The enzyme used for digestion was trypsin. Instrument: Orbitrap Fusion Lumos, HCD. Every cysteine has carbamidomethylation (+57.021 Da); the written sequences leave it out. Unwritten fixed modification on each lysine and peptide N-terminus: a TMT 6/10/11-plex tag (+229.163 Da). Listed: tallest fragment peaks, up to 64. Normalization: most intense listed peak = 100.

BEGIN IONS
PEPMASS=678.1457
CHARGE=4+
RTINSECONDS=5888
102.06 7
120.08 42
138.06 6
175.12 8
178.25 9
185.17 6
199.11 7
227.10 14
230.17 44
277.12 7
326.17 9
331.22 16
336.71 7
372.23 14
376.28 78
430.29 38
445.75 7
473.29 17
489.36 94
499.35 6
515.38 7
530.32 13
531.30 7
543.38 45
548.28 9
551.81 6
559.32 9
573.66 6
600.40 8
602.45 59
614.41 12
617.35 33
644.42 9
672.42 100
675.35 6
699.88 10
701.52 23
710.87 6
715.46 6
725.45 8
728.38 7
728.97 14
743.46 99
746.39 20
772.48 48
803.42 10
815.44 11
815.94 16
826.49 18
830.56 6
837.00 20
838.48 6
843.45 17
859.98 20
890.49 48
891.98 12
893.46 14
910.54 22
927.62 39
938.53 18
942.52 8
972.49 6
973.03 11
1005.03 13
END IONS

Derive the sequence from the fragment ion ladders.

Precursor neutral mass is 2708.554 Da (m/z 678.1457, charge state 4+).

Here is the y series, read from the C-terminus and starting from water plus a proton (19.018):
y1 376.28: +357.26 = K(+229.16)
y2 489.36: +113.08 = L/I
y3 602.45: +113.09 = L/I
y4 701.52: +99.07 = V
y5 830.56: +129.04 = E
y6 927.62: +97.06 = P
Subtracting the last y ion from MH+: 1781.94 = a stretch that the mass alone does not identify

For the b series, read from the N-terminus and start from a proton (1.007):
b1 331.22: +330.21 = T with the terminal +229.16
b2 430.29: +99.07 = V
b3 543.38: +113.09 = L/I
b4 672.42: +129.04 = E
b5 743.46: +71.04 = A
b6 890.49: +147.03 = M(+15.99)

Given the precursor mass, the b ion at 890.49 and the y ion at 927.62 break bonds that are 892.46 apart: a stretch that the mass alone does not identify

Sequence with mass gaps: TVLEAM[Oxidation](892.46 Da)PEVLLK. L = Leu or Ile.

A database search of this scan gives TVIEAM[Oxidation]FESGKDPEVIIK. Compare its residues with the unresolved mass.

892.46: FESGK[TMT6plex]D, 892.449 by calculation
Its calculated mass is 2708.528 Da, and the precursor gives 2708.554.

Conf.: high, 99%
Peak labels: {"imm. E": 102.06, "imm. F": 120.08, "PE-CO internal": 199.11, "PE internal": 227.10, "tag ion": 230.17, "FE internal": 277.12, "PEV internal": 326.17, "b1": 331.22, "y1": 376.28, "b2": 430.29, "y2": 489.36, "a3": 515.38, "GKD internal": 530.32, "b3": 543.38, "y3": 602.45, "SGKD internal": 617.35, "a4": 644.42, "b4": 672.42, "y4": 701.52, "a5": 715.46, "b5-H2O": 725.45, "y9 2+": 728.97, "b5": 743.46, "y10 2+": 772.48, "b6-CH4SO": 826.49, "y5": 830.56, "y11 2+": 837.00, "b6": 890.49, "b12 2+": 891.98, "y12 2+": 910.54, "y6": 927.62, "b14 2+": 1005.03}